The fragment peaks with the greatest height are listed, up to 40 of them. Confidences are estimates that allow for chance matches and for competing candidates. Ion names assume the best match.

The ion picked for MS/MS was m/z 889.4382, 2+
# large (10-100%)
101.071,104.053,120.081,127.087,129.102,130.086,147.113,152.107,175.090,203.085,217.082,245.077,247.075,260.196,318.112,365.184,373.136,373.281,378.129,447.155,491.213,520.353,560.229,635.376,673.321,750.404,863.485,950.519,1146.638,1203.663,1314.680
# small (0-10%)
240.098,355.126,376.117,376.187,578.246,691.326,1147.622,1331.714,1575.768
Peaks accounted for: 101.071 (imm(Q)) | 104.053 (imm(M)) | 120.081 (imm(F)) | 129.102 (y(1)-H2O) | 130.086 (y(1)-NH3) | 147.113 (y(1)) | 175.090 (a(2)) | 203.085 (b(2)) | 217.082 (int(DE-CO)) | 245.077 (int(DE)) | 247.075 (int(MD)) | 260.196 (y(2)) | 318.112 (b(3)) | 355.126 (int(DEQ-H2O)) | 373.136 (int(DEQ)) | 373.281 (y(3)) | 376.117 (int(MDE)) | 376.187 (int(DFL)) | 378.129 (int(DDF)) | 447.155 (b(4)) | 491.213 (int(LDDF)) | 520.353 (y(4)) | 635.376 (y(5)) | 750.404 (y(6)) | 863.485 (y(7)) | 950.519 (y(8)) | 1146.638 (y(9)) | 1203.663 (y(10)) | 1331.714 (y(11))
Possible identities: {"AMDEQGK(cr)SLDDFLIK": "very high, 99%"}
Theoretical neutral mass: 1776.8604 Da
Intensity explained: 75%
From protein: DNA-binding protein H-NS (hns, P0ACG0)
Position in protein: 122-136
Order not fixed by the main ion series: A1-M2

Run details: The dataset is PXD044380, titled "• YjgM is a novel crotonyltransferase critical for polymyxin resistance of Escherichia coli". Organism: Escherichia coli. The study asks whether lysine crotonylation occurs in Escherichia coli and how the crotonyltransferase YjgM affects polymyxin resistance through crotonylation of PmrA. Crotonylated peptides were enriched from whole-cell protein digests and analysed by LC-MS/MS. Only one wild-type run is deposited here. Whole-cell protein digested with trypsin; crotonyl-lysine peptides enriched with anti-crotonyl resin; nanoLC on a 15 cm C18 column with a 40 min gradient; NSI Q Exactive Plus MS/MS. Sample details: material: whole-cell protein; genotype: wild type; extract: crotonyl-lysine peptide enrichment. The digestion used trypsin. Which fragmentation method? HCD.